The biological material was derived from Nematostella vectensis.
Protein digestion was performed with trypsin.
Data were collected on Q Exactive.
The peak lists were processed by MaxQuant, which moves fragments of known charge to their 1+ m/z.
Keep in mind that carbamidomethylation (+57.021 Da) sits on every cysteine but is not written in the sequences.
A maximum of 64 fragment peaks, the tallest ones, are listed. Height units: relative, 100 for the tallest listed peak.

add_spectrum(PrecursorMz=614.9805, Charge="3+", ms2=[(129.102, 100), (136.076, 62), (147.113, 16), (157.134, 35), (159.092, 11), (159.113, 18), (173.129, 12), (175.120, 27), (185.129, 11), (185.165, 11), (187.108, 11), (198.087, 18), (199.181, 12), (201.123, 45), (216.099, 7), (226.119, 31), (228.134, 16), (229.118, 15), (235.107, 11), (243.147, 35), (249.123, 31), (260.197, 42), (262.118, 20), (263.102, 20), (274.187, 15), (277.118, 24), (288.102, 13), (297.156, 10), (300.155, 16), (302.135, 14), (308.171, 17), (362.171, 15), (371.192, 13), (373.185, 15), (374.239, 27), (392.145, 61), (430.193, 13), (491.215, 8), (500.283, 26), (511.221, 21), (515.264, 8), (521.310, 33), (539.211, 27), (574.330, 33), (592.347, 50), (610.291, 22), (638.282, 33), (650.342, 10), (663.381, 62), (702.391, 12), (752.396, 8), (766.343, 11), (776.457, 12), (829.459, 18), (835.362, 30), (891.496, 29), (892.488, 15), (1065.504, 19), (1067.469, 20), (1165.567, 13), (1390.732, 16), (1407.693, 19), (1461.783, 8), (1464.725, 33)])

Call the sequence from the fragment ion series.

The neutral mass of the precursor (m/z 614.9805, 3+) is 1841.920 Da.

The y-ion series, read from the C-terminus, with a start of 19.018 (water plus a proton):
y2 260.197: +241.179 = perhaps K + L/I (order unknown)
y3 374.239: +114.042 = N
y4 521.310: +147.071 = F
y5 592.347: +71.037 = A
y6 663.381: +71.034 = A
y7 776.457: +113.076 = L/I
y8 891.496: +115.039 = D
Step from the last y ion to MH+: 951.43 = unidentified residues

b ladder as read from the N-terminus, with a proton (1.007) as the base:
b2 277.118: +276.111 = perhaps E + F (order unknown)
b3 392.145: +115.027 = D
b4 539.211: +147.066 = F
b5 638.282: +99.071 = V
b6 766.343: +128.061 = Q
b? 1067.469: +301.126 = perhaps D + W (order unknown)

Across the two ladders, b 766.343 to the complement of y 891.496: 186.10 = perhaps W, or S + V (order unknown)

Together the steps give (276.111 Da)DFVQ(186.10 Da)DLAAFN(241.179 Da), with each open stretch written as its mass. Mass does not tell L from I, so L stands for either.

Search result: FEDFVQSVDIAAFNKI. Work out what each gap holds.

276.111 = FE (calculated 276.111)
186.10 = SV (calculated 186.100)
241.179 = KI (calculated 241.179)
Total: 1841.920 Da calculated, 1841.920 Da from the precursor.

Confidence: very strong, 99%
Annotated peaks: 260.197 y2+ +KI, 374.239 y3+ +N, 521.310 y4+ +F, 592.347 y5+ +A, 663.381 y6+ +A, 776.457 y7+ +I, 891.496 y8+ +D, 277.118 b2+ +FE, 392.145 b3+ +D, 539.211 b4+ +F, 638.282 b5+ +V, 766.343 b6+ +Q, 1067.469 b9+ +SVD, 835.362 b7-H2O+, 249.123 a2+, 511.221 a4+, 610.291 a5+, 300.155 internal DIA, 302.135 internal SVD, 362.171 internal DFV, 371.192 internal DIAA, 430.193 internal QSVD, 491.215 internal EDFV